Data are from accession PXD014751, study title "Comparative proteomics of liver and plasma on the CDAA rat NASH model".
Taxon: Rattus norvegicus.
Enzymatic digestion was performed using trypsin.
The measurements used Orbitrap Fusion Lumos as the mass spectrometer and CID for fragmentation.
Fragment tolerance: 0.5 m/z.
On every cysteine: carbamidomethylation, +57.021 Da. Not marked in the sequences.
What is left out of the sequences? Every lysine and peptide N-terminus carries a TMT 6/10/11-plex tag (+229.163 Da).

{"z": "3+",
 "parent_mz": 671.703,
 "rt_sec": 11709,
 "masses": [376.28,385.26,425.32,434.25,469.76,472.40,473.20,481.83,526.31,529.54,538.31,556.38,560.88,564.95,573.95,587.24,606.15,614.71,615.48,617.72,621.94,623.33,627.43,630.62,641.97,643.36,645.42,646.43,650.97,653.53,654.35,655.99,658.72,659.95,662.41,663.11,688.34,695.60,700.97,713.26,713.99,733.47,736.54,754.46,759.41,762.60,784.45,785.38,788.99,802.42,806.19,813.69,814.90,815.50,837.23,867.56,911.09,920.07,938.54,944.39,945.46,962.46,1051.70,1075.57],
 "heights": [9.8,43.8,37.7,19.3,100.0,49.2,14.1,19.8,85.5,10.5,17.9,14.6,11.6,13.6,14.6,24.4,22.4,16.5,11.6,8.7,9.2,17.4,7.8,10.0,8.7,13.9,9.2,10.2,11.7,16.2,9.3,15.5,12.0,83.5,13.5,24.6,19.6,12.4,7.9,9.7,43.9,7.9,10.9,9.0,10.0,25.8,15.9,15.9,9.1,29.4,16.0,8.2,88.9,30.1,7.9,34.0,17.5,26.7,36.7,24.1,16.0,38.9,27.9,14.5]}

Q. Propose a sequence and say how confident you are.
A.
#1 VNLPTIALCNTDSPLR (prob. 0.99)

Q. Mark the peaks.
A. 385.26 is y3; 425.32 is b2-H2O; 472.40 is y4; 481.83 is y8++; 526.31 is b8++; 538.31 is y9++ or b3-H2O; 556.38 is b3; 573.95 is y10++; 587.24 is y5; 630.62 is y11++; 688.34 is y6; 713.99 is b11++; 754.46 is b5; 762.60 is b12-H2O++; 784.45 is y7-H2O; 785.38 is y7-NH3; 802.42 is y7; 814.90 is b13++; 867.56 is b6; 920.07 is b15++; 938.54 is b7; 962.46 is y8; 1051.70 is b8; 1075.57 is y9

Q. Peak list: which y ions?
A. y3, y4, y5, y6, y7, y8, y9, y10 and y11.

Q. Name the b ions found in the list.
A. b3, b5, b6, b7, b8, b11, b13 and b15.

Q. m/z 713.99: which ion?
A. m/z: 713.99 | Ion: b11++ | Description: the first 11 residues (VNLPTIALCNT), charge 2+